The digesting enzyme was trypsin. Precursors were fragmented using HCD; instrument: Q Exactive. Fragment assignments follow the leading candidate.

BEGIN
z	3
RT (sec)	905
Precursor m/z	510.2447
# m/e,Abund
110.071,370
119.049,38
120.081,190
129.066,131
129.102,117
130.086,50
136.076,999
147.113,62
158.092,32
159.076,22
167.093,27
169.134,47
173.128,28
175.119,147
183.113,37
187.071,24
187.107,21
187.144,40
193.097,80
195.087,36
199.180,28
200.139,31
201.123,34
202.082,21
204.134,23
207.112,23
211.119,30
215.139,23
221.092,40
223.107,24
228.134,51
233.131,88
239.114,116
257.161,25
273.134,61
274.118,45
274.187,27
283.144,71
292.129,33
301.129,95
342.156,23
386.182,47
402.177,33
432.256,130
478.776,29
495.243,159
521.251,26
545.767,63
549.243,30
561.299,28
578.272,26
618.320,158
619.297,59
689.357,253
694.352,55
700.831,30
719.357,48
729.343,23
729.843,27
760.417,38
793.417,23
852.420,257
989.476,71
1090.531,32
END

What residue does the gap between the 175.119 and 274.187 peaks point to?
Spacing 99.068 -> valine (V), residue mass 99.068.

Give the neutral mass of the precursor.
1527.712 Da, i.e. (m/z − 1.00728) × 3.

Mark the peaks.
imm Y = 136.08 | imm H = 110.07 | y8 = 852.42 | y7 = 689.36 | imm F = 120.08 | y9²⁺ = 495.24 | y6 = 618.32 | y1 = 175.12 | b2 = 129.07 | y4 = 432.26 | int TH = 239.11 | int HY = 301.13 | int GY-CO = 193.10 | y9 = 989.48 | y10²⁺ = 545.77 | int HY-CO = 273.13 | y11²⁺ = 619.30 | int FTH = 386.18 | b3-H2O = 274.12 | int GY = 221.09 | int TV-H2O = 183.11 | int TV = 201.12 | int THY = 402.18 | b3 = 292.13 | y10 = 1090.53 | y1-NH3 = 158.09 | int TH-CO = 211.12 | b10²⁺ = 549.24 | y12²⁺ = 700.83 | int TV-CO = 173.13 | y5 = 561.30 | y2 = 274.19 | y13²⁺+i = 729.84 | y2-NH3 = 257.16 | int GE = 187.07 | y13²⁺ = 729.34 | int GT = 159.08

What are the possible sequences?
AGYFTHYAGEGTVR, almost certain, 99%

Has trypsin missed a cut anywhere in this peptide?
None.